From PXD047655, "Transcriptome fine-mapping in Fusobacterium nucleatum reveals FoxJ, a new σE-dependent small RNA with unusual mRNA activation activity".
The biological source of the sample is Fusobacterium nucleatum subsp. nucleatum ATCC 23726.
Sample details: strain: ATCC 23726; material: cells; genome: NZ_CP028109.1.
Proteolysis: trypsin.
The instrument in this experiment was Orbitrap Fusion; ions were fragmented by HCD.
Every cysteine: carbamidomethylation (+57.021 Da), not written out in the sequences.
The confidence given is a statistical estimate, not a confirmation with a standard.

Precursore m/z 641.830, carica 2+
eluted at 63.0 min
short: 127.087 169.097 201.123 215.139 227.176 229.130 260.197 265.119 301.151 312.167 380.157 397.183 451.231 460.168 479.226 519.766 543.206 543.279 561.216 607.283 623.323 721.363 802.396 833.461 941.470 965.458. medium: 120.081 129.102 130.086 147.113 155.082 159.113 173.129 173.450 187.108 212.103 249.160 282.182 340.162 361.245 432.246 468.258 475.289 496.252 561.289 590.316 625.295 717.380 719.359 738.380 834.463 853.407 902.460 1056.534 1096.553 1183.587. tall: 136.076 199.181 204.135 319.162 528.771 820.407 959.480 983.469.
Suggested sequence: VSLYTEDNTLK (very strong)
Modifications: none
Chemical formula: C56H91N13O21
Intensity explained: 37%
From protein: Isoleucine--tRNA ligase (ileS, Q8RH47)
Residues the ladder does not order: none
Peaks accounted for:
y1 147.11
y2 260.20
y3 361.25
y4 475.29
y5 590.32
y6 719.36
y7 820.41
y8 983.47
y9 1096.55
y10 1183.59
b2 187.11
y1-H2O 129.10
y1-NH3 130.09
y7-H2O 802.40
y8-H2O 965.46
b2-H2O 169.10
b3-H2O 282.18
a2 159.11
int. TEDN 460.17
imm Y 136.08